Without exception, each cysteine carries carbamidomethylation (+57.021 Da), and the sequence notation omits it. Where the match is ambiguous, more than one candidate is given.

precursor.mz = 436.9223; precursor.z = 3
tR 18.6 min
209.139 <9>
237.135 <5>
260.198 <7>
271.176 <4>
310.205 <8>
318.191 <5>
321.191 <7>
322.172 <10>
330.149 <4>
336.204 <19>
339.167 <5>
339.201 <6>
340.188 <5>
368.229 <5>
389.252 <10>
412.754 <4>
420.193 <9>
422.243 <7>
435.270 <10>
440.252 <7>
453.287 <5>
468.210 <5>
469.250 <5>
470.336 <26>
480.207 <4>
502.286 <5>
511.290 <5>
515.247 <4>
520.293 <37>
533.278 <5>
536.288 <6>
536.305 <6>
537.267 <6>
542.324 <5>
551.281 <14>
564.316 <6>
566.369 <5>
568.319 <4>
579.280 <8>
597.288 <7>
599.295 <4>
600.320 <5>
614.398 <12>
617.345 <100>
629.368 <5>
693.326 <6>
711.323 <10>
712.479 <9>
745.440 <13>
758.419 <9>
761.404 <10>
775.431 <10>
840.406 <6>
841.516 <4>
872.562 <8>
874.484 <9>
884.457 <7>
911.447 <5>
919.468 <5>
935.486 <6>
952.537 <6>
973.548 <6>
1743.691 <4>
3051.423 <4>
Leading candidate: HVVVEKPMTIR - very strong, 99%
PTMs: none
Theoretical neutral mass: 1307.7384 Da
Mass error: +5.1 ppm
Measured neutral mass: 1307.745 Da
Residues whose order the peaks leave open: H1-V2, T9-R11
Assignments:
209.139 <9> "a2"
237.135 <5> "b2"
260.198 <7> "?"
271.176 <4> "y2-NH3"
310.205 <8> "?"
318.191 <5> "b3-H2O"
321.191 <7> "?"
322.172 <10> "?"
330.149 <4> "int(PMT)"
336.204 <19> "b3"
339.167 <5> "?"
339.201 <6> "?"
340.188 <5> "?"
368.229 <5> "?"
389.252 <10> "y3"
412.754 <4> "?"
420.193 <9> "?"
422.243 <7> "?"
435.270 <10> "b4"
440.252 <7> "?"
453.287 <5> "?"
468.210 <5> "?"
469.250 <5> "?"
470.336 <26> "?"
480.207 <4> "?"
502.286 <5> "y4-H2O"
511.290 <5> "?"
515.247 <4> "?"
520.293 <37> "y4"
533.278 <5> "?"
536.288 <6> "?"
536.305 <6> "?"
537.267 <6> "?"
542.324 <5> "?"
551.281 <14> "?"
564.316 <6> "b5"
566.369 <5> "?"
568.319 <4> "?"
579.280 <8> "?"
597.288 <7> "?"
599.295 <4> "?"
600.320 <5> "y5-NH3"
614.398 <12> "?"
617.345 <100> "y5"
629.368 <5> "?"
693.326 <6> "?"
711.323 <10> "?"
712.479 <9> "?"
745.440 <13> "y6"
758.419 <9> "?"
761.404 <10> "?"
775.431 <10> "?"
840.406 <6> "?"
841.516 <4> "?"
872.562 <8> "?"
874.484 <9> "y7"
884.457 <7> "?"
911.447 <5> "?"
919.468 <5> "?"
935.486 <6> "?"
952.537 <6> "?"
973.548 <6> "y8"
1743.691 <4> "?"
3051.423 <4> "?"

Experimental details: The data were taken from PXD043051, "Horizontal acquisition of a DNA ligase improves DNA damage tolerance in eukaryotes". Source organism: Adineta vaga. Conditions of this sample: material: whole animal soluble protein extract. Enzyme used for proteolysis: trypsin. Measured on timsTOF Pro.